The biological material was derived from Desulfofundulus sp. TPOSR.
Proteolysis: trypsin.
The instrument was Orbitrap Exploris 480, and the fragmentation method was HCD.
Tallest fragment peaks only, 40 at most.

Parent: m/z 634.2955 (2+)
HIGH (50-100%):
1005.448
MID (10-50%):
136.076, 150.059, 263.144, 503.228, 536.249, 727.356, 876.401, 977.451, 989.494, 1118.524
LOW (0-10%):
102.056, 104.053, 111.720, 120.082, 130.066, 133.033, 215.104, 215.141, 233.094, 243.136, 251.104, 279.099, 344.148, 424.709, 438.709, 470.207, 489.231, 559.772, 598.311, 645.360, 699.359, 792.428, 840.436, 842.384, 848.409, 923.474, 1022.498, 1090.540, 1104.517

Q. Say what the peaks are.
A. 150.059 is y1 +M, 263.144 is y2 +I, 989.494 is y8, 1104.517 is y9 +D, 279.099 is b2 +YD, 536.249 is b4 +TR, 876.401 is b7 +PGW, 438.709 is b7++, 1005.448 is b8 +E, 503.228 is b8++, 1118.524 is b9 +I, 559.772 is b9++, 251.104 is a2, 848.409 is a7, 977.451 is a8, 1090.540 is a9, 215.141 is internal EI-CO, 243.136 is internal EI, 470.207 is internal PGWE, 102.056 is imm E, 104.053 is imm M, 136.076 is imm Y

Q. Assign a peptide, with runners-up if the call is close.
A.
- YDTRPGWEIM: 0.99

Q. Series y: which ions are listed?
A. y1, y2, y8 and y9.

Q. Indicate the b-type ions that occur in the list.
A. b2, b4, b7, b8 and b9.

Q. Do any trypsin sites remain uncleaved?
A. No missed sites.

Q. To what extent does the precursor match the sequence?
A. Using the theoretical m/z of 634.2924, one obtains an error of +4.8 ppm.